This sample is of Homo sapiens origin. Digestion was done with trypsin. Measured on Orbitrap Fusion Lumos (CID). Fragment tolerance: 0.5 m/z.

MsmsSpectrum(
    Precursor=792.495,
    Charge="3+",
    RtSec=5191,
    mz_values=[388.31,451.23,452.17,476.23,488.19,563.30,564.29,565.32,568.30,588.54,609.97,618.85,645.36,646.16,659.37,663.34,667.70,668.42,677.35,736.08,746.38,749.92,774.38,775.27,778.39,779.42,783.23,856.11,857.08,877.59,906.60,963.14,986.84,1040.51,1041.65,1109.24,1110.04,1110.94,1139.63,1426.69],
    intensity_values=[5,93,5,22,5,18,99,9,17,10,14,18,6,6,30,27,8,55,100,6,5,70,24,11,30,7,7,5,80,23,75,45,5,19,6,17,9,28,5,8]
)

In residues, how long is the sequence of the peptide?
Number of residues: 13.

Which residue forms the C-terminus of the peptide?
That is lysine (K).

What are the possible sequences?
1. [TMTpro]-VK[TMTpro]DLATVYVDVLK[TMTpro] (0.99)

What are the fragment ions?
  564.29 y2
  451.23 y1
  857.08 b10^2
  906.60 b11^2
  749.92 b8^2
  668.42 b7^2
  963.14 b12^2
  778.39 y4
  659.37 b7-H2O^2
  663.34 y3
  877.59 y5
  476.23 b3^2
  1040.51 y6
  618.85 b6^2
  568.30 b5^2
  609.97 b6-H2O^2
  565.32 y2 isotope
  779.42 y4 isotope
  645.36 y3-H2O
  1041.65 y6 isotope
  1139.63 y7
  986.84 y12^2
  452.17 y1 isotope